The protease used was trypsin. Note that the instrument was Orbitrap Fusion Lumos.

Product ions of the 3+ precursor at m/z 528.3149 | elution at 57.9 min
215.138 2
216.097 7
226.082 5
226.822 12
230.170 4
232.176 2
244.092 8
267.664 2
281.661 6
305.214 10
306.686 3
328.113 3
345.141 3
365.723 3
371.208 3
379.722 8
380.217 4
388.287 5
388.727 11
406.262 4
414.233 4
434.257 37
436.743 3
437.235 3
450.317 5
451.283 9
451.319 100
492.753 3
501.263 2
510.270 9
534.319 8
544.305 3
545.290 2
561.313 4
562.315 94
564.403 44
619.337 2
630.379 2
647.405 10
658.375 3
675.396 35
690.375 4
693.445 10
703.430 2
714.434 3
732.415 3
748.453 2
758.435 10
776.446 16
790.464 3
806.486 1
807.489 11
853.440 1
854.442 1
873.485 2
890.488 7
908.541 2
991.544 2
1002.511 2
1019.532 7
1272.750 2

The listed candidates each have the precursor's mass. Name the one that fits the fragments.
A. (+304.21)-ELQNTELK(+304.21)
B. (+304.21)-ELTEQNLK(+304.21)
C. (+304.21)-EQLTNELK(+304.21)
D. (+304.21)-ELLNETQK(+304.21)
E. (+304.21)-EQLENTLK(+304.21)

(+304.21)-EQLTNELK(+304.21), listed as C. Ion matches (b and y): 8 for A, 4 for B, 11 for C, 2 for D and 7 for E.

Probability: 0.99
Fragment ions: int(LT) at 215.138, int(TN) at 216.097, int(NE-18) at 226.082, int(NE) at 244.092, whole tag at 305.214, int(TNE) at 345.141, a1 at 406.262, b1 at 434.257, y1 at 451.319, a2 at 534.319, b2-18 at 544.305, b2-17 at 545.290, b2 at 562.315, y2 at 564.403, a3 at 647.405, b3-17 at 658.375, b3 at 675.396, y3 at 693.445, a4 at 748.453, b4-18 at 758.435, b4 at 776.446, y4-17 at 790.464, y4 at 807.489, b5 at 890.488, y5 at 908.541, b6-17 at 1002.511, b6 at 1019.532